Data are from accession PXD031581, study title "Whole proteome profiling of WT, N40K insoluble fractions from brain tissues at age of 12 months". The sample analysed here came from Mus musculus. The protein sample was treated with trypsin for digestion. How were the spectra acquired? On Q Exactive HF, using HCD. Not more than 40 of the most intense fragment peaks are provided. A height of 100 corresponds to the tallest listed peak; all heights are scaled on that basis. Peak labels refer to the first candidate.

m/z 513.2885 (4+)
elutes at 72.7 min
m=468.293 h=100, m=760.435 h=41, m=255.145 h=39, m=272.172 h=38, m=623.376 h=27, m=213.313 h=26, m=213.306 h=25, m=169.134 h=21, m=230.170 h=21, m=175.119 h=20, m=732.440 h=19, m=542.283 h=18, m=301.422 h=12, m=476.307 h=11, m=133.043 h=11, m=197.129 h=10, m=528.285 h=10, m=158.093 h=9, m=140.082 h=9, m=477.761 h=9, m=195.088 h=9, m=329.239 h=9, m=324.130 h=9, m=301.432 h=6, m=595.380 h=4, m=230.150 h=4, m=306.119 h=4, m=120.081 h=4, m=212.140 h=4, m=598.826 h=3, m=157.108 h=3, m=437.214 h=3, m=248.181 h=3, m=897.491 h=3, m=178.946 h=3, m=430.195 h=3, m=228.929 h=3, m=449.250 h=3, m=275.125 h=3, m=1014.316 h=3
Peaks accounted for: 175.119 [y1] | 272.172 [y2] | 468.293 [y4] | 329.239 [b1] | 476.307 [b2] | 623.376 [b3] | 760.435 [b4] | 897.491 [b5] | 449.250 [b5^2] | 477.761 [b6^2] | 542.283 [b7^2] | 598.826 [b8^2] | 528.285 [b11^3] | 157.108 [y1-H2O] | 158.093 [y1-NH3] | 255.145 [y2-NH3] | 595.380 [a3] | 732.440 [a4] | 169.134 [int PV-CO] | 195.088 [int HG] | 197.129 [int PV] | 275.125 [int HH] | 306.119 [int HGE-H2O] | 324.130 [int HGE] | 437.214 [int HGEL] | 120.081 [immonium F] | 133.043 [immonium C(cam)] | 230.170 [cleaved tag]
Candidates:
  (tmt)-VFFHHGELC(cam)IIPVPR | 99%
Modified residues: a TMT 6/10/11-plex tag on the N-terminus and carbamidomethylation on C9
Calculated mass: 2049.1185 Da
Bond coverage: 11 of 14
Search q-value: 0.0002
Source protein: Protein ecdysoneless homolog (Ecd, Q9CS74)
Protein positions: 138-152
Precursor neutral mass: 2049.125 Da
Order taken from the database: C9-I11, P12-V13